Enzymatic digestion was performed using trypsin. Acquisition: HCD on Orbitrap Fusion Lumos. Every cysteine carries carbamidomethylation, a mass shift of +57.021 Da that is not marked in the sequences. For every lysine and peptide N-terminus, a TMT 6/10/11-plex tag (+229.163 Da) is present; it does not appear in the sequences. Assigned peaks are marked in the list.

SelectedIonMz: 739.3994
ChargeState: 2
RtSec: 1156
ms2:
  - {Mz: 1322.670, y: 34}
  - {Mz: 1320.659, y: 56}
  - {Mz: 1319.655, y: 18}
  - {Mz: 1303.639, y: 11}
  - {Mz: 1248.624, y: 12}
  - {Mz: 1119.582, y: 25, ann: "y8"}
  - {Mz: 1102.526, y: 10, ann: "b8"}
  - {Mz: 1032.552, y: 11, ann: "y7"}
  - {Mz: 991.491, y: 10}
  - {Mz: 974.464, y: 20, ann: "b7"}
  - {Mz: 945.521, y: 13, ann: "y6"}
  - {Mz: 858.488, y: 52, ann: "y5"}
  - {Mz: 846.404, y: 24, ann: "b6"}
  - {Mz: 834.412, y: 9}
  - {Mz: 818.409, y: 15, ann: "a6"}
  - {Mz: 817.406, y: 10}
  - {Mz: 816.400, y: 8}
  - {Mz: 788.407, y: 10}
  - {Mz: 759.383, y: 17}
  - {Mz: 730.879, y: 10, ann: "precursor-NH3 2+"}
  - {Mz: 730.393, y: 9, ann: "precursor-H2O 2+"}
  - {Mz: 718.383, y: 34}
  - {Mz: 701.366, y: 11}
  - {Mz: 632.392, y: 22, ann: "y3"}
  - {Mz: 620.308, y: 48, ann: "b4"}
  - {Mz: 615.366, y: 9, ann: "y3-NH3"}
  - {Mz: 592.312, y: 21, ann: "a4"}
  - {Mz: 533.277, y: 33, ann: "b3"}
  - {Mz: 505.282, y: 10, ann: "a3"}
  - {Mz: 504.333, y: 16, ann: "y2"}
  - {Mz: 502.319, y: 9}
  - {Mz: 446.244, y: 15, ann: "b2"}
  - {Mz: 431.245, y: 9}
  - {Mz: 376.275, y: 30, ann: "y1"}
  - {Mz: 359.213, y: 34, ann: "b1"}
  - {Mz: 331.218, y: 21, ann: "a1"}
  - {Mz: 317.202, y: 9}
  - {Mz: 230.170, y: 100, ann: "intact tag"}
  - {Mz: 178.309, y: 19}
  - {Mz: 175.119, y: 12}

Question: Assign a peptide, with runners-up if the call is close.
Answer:
* ESSSPEQQK - confident

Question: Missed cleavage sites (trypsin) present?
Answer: Zero.

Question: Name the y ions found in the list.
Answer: y1, y2, y3, y5, y6, y7 and y8.